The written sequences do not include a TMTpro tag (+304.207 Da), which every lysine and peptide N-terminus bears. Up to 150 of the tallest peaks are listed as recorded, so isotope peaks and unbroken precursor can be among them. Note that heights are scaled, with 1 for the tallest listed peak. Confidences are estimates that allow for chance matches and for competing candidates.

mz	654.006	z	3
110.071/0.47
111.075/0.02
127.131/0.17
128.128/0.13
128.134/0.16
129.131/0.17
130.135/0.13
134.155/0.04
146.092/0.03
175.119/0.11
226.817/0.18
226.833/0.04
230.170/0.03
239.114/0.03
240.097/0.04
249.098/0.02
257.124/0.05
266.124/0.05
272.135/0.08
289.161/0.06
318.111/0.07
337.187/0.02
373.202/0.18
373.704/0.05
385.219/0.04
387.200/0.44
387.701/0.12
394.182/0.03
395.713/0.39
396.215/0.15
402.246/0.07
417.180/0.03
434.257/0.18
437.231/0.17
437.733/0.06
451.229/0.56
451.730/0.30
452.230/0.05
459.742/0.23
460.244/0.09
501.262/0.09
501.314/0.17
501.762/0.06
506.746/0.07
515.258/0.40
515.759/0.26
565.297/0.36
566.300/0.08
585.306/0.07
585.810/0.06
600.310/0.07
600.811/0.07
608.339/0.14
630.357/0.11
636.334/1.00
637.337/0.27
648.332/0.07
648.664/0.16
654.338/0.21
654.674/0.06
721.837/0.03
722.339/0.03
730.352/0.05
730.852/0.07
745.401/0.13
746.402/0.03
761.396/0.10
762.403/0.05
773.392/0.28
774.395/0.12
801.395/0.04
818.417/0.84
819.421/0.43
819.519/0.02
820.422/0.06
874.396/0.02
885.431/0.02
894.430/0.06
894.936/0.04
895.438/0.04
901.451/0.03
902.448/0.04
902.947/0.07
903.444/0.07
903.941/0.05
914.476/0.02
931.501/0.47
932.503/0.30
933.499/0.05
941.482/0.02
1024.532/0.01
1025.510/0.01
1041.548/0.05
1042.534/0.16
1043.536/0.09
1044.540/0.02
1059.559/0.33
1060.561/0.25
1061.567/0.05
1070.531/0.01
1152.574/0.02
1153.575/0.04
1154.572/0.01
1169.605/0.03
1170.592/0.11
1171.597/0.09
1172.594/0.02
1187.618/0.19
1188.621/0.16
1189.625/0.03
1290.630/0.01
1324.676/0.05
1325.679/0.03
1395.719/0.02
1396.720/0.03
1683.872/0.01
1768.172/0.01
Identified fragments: 175.119: y1 +R; 289.161: y2 +N; 402.246: y3 +L; 501.314: y4 +V; 630.357: y5 +E; 761.396: y6 +M; 818.417: y7 +G; 931.501: y8 +I; 1059.559: y9 +Q; 1187.618: y10 +Q; 1324.676: y11 +H; 1395.719: y12 +A; 434.257: b1 +E; 565.297: b2 +M; 636.334: b3 +A; 773.392: b4 +H; 387.200: b4 2+; 901.451: b5 +Q; 451.229: b5 2+; 515.258: b6 2+ +Q; 600.310: b8 2+ +IG; 730.352: b10 2+ +ME; 272.135: y2-NH3; 385.219: y3-NH3; 801.395: y7-NH3; 914.476: y8-NH3; 1041.548: y9-H2O; 1042.534: y9-NH3; 1169.605: y10-H2O; 1170.592: y10-NH3; 585.306: y10-H2O 2+; 506.746: b6-NH3 2+; 721.837: b10-NH3 2+; 608.339: a3; 745.401: a4; 648.332: parent-NH3 3+; 257.124: internal-QQ; 266.124: internal-HQ; 318.111: internal-GME; 394.182: internal-HQQ; 417.180: internal-GMEV; 110.071: imm. H; 127.131: tag reporter; 128.128: tag reporter; 128.134: tag reporter; 129.131: tag reporter; 130.135: tag reporter; 134.155: tag reporter; 111.075: imm. H M+1; 387.701: b4 2+ M+1; 451.730: b5 2+ M+1; 452.230: b5 2+ M+2; 515.759: b6 2+ M+1; 566.300: b2 M+1; 585.810: y10-H2O 2+ M+1; 600.811: b8 2+ M+1; 637.337: b3 M+1; 722.339: b10-NH3 2+ M+1; 730.852: b10 2+ M+1; 746.402: a4 M+1; 762.403: y6 M+1; 774.395: b4 M+1; 819.421: y7 M+1; 820.422: y7 M+2; 932.503: y8 M+1; 933.499: y8 M+2; 1043.536: y9-NH3 M+1; 1044.540: y9-NH3 M+2; 1060.561: y9 M+1; 1061.567: y9 M+2; 1171.597: y10-NH3 M+1; 1172.594: y10-NH3 M+2; 1188.621: y10 M+1; 1189.625: y10 M+2; 1325.679: y11 M+1; 1396.720: y12 M+1
Top hit: EMAHQQIGMEVLNR (confidence 99%)
PTMs: only the fixed ones
Molecular formula: C76[13C]7H139N23[15N]2O25S2
Bonds covered: 13 of 13
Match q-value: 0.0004
Residues the ladder does not order: none

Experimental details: Proteins were proteolysed with trypsin. Mass spectrometer: Orbitrap Fusion Lumos.